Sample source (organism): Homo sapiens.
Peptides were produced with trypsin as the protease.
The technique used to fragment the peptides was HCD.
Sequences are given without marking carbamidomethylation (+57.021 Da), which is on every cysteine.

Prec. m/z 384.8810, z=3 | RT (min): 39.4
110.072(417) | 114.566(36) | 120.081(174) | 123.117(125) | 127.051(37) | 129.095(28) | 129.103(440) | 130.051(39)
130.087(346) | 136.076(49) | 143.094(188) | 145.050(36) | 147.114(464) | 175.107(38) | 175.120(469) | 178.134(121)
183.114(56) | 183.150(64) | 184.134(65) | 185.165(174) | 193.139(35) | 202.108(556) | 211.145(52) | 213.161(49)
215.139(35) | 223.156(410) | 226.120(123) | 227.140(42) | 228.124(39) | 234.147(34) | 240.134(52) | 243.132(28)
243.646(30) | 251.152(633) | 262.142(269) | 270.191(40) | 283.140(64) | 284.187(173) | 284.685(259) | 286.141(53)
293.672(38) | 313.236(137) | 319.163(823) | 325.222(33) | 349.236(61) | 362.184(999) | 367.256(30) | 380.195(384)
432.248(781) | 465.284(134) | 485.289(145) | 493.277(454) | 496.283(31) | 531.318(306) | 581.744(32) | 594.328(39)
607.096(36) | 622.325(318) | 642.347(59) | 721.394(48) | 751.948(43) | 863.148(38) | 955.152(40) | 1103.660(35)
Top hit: HIEIQ[Deamidated]VLGDK
Probability: 99%
Close rivals: none
Modifications: deamidation on Q5; Chemical formula: C51H85N13O17; Monoisotopic mass: 1151.6186 Da; Precursor error: +2.2 ppm; Matched intensity: 67%; Source protein: Propionyl-CoA carboxylase alpha chain, mitochondrial (PCCA, P05165); Location: 269-278; Organism: Homo sapiens; Neutral mass: 1151.621 Da
Assignments:
110.072  immonium H
129.103  y1-18
130.087  y1-17
147.114  y1
185.165  internal VL-28
213.161  internal VL
223.156  a2
251.152  b2
262.142  y2
286.141  internal LGD
319.163  y3
362.184  b3-18
380.195  b3
432.248  y4
465.284  a4
493.277  b4
531.318  y5
594.328  a5
622.325  b5
642.347  y6-18
721.394  b6